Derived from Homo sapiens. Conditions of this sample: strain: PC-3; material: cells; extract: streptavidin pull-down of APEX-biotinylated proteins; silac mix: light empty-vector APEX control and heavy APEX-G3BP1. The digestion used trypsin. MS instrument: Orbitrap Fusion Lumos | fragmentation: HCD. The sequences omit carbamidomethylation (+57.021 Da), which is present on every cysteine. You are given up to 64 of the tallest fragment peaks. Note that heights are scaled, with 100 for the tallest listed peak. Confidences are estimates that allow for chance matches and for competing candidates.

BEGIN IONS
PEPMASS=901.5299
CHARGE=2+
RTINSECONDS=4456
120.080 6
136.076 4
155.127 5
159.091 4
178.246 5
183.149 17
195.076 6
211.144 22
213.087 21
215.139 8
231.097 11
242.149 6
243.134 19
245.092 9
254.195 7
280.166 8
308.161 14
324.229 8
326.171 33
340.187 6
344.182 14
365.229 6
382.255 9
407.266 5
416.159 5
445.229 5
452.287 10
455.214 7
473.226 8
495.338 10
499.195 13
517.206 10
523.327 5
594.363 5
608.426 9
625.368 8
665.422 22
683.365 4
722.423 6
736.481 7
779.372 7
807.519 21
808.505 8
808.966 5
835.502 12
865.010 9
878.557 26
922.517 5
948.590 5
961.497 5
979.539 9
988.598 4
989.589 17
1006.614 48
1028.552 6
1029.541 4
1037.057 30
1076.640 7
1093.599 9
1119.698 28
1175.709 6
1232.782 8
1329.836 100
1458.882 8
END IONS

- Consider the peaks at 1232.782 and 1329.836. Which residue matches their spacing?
  The interval measures 97.054 and matches proline (P), residue mass 97.053.

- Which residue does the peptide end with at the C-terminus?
  It is lysine (K).

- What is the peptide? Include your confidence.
  ETLEPLIQAAQLLQVK[Label:13C(6)15N(2)] (near certain, 99%)

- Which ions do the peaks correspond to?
  155.127 = y1, 183.149 = int. PL-CO, 211.144 = int. PL, 213.087 = b2-H2O, 215.139 = int. TL, 231.097 = b2, 242.149 = int. IQ, 243.134 = int. LE, 254.195 = y2, 324.229 = int. PLI, 326.171 = b3-H2O, 340.187 = int. LEP, 344.182 = b3, 365.229 = y3-NH3, 382.255 = y3, 445.229 = a4, 452.287 = int. PLIQ, 455.214 = b4-H2O, 473.226 = b4, 495.338 = y4, 523.327 = int. PLIQA, 594.363 = int. PLIQAA, 608.426 = y5, 665.422 = y12^2+, 683.365 = b6, 736.481 = y6, 807.519 = y7, 878.557 = y8, 989.589 = y9-NH3, 1006.614 = y9, 1119.698 = y10, 1232.782 = y11, 1329.836 = y12, 1458.882 = y13

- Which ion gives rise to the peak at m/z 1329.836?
  Ion: y12. m/z: 1329.836. Corresponds to the last 12 residues (PLIQAAQLLQVK), charge 1+.